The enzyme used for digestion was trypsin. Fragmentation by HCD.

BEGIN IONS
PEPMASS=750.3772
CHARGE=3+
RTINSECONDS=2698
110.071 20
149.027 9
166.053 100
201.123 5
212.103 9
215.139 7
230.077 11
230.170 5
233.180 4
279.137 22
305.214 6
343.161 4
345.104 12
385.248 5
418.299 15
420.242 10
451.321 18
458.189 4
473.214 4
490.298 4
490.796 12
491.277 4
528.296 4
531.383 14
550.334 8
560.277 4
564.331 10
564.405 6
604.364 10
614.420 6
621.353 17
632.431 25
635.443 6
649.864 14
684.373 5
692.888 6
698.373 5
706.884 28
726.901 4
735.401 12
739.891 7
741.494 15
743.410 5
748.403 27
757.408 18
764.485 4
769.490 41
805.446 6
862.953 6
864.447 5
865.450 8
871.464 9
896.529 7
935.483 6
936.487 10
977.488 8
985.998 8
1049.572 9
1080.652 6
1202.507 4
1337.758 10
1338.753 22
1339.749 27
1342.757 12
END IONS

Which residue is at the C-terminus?
The residue is methionine (M).

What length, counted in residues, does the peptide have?
17 amino acid residues.

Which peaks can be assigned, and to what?
110.071 imm(H)
166.053 y1
212.103 int. PN
215.139 y2-64
230.077 int. DN
279.137 y2
305.214 intact tag
343.161 int. LDN
345.104 int. DND
385.248 b4^2
418.299 b1
458.189 int. LDND
473.214 int. PNFN
490.796 b6^2
531.383 b2
564.331 b7^2
614.420 b3-18
621.353 b8^2
632.431 b3
649.864 b9^2
698.373 b10-17^2
706.884 b10^2
741.494 a4
748.403 b11-18^2
757.408 b11^2
769.490 b4
862.953 b13-17^2
871.464 b13^2
977.488 b15-17^2
985.998 b15^2

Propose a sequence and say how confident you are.
[+304.2071]-IITHPNFNGNTLDNDIM[+15.9949] [high, 99%]

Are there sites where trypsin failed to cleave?
There are none.